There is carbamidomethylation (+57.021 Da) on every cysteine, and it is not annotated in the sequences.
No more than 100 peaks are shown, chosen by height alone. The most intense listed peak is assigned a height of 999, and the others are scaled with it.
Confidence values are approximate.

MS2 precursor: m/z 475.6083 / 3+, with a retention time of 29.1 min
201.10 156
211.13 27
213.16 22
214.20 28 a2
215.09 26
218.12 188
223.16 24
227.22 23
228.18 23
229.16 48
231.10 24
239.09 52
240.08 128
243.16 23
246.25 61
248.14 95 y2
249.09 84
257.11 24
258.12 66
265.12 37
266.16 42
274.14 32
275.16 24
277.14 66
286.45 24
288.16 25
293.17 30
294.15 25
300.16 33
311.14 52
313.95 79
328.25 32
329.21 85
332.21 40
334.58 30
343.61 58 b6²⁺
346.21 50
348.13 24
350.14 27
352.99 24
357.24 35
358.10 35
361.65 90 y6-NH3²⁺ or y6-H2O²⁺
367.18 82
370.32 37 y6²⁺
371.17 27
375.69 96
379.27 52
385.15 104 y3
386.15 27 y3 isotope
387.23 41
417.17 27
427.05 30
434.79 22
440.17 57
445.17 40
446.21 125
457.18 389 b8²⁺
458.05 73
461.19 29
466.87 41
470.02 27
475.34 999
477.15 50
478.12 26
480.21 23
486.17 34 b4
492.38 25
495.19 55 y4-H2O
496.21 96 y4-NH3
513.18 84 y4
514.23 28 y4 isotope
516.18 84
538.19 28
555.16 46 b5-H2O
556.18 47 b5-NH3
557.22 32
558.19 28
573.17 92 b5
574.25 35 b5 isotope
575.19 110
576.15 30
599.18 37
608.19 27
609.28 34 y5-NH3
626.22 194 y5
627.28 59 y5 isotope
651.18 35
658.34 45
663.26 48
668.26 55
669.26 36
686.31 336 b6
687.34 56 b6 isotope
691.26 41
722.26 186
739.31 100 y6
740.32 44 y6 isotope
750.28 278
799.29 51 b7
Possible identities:
1) KIEDSLLLQHTK [0.99]
PTMs: none
Molecular formula: C63H109N17O20
Theoretical neutral mass: 1423.8035 Da
Share of listed intensity explained: 31%
Cleavages seen: 7 of 11
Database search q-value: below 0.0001
Protein: Endospore coat-associated protein YheD (yheD, O07545)
Neutral mass: 1423.803 Da

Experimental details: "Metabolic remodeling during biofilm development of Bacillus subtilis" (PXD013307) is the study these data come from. Origin (species): Bacillus subtilis subsp. subtilis NCIB 3610 = ATCC 6051 = DSM 10. Cell pellets lysed in 6 M guanidine HCl with heating, methanol precipitation, reduction/alkylation (TCEP/CAA) in urea, overnight trypsin digestion, Strata-X desalting; peptides analysed by nanoLC-MS/MS on Orbitrap instruments. Sample details: strain: NCIB 3610; material: pellicle biofilm cells; time: 32 h. The digestion used trypsin. MS2 fragmentation method: HCD. Low-resolution MS/MS; allow 0.5 m/z on fragment masses.